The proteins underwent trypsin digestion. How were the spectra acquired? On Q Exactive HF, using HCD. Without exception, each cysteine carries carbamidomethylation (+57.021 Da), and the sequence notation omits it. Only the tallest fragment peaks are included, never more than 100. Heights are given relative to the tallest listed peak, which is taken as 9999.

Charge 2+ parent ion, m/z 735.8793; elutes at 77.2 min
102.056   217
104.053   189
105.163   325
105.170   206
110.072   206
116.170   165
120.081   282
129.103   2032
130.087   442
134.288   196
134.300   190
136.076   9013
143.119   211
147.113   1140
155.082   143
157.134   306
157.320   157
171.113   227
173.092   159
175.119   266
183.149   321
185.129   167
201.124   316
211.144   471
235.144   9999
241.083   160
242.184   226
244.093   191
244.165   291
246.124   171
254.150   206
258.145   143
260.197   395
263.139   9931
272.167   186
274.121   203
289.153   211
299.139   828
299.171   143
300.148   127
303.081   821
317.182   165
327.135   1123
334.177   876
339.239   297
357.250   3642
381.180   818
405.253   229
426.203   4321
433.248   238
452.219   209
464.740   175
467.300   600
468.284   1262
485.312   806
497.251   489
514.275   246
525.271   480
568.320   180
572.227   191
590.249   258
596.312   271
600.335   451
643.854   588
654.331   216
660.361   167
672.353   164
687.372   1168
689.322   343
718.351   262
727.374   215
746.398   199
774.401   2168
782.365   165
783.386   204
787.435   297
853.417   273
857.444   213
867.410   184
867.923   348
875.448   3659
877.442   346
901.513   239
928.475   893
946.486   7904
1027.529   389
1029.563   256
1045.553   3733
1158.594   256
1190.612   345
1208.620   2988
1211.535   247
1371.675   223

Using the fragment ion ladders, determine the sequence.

For the precursor at m/z 735.8793 in charge state 2+, the neutral mass is 1469.744 Da.

y ladder, starting at 19.018 for water plus a proton, read from the C-terminus:
y1 147.113: +128.095 = K
y2 260.197: +113.084 = L/I
y3 357.250: +97.053 = P
y4 485.312: +128.062 = Q
y5 600.335: +115.023 = D
y6 687.372: +87.037 = S
y7 774.401: +87.029 = S
y8 875.448: +101.047 = T
y9 946.486: +71.038 = A
y10 1045.553: +99.067 = V
y11 1208.620: +163.067 = Y
y12 1371.675: +163.055 = Y
Subtracting the last y ion from MH+: 99.08 = V

b ladder from the N-terminus, baseline proton = 1.007:
b2 263.139: +262.132 = tentatively V + Y, order unknown
b3 426.203: +163.064 = Y
b4 525.271: +99.068 = V
b5 596.312: +71.041 = A

The match is VYYVATSSDQPLK (calculated mass 1469.740 Da). The steps do not tell L from I, so the letters chosen there are not shown by the ladders.

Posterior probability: 0.99
Peaks accounted for:
mz,ion
147.11,y1
260.20,y2
357.25,y3
485.31,y4
600.34,y5
687.37,y6
774.40,y7
875.45,y8
946.49,y9
1045.55,y10
1208.62,y11
1371.68,y12
263.14,b2
426.20,b3
525.27,b4
596.31,b5
129.10,y1-H2O
130.09,y1-NH3
339.24,y3-H2O
467.30,y4-H2O
468.28,y4-NH3
857.44,y8-H2O
928.48,y9-H2O
464.74,y9-H2O^2
514.28,y10-H2O^2
1190.61,y11-H2O
853.42,b8-H2O
235.14,a2
143.12,int(VA-CO)
155.08,int(AT-H2O)
171.11,int(VA)
173.09,int(AT)
183.15,int(PL-CO)
211.14,int(PL)
244.09,int(DQ)
299.14,int(YY-CO)
327.14,int(YY)
334.18,int(YVA)
136.08,Y immonium